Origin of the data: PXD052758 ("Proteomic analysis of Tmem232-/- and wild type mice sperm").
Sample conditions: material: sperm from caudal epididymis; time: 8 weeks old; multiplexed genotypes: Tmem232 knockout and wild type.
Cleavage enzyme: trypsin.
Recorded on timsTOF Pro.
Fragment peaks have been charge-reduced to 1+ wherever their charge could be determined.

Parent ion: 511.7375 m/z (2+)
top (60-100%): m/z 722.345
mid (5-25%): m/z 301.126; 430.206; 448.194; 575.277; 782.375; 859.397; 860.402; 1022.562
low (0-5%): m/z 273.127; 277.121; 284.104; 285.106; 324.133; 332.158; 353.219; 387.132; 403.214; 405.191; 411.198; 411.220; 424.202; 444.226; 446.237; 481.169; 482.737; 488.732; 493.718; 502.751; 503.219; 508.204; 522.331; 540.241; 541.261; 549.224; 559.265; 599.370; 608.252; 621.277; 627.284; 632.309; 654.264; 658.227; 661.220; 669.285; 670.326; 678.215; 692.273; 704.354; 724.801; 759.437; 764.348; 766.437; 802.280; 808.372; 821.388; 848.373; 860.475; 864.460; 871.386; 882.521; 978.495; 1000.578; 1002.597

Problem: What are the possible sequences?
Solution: YHFEDVGR - 98%

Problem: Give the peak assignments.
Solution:
b2: 301.126
y7^2: 430.206
y4: 446.237
b3: 448.194
prec-NH3^2: 503.219
y5: 575.277
b5: 692.273
y6: 722.345
b7: 848.373
y7: 859.397

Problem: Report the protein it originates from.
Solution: Ran guanine nucleotide release factor (Rangrf, Q9JIB0), residues 66 to 73.

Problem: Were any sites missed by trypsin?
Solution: No.

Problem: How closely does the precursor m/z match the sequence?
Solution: Calc. m/z 511.7381, error -1.3 ppm.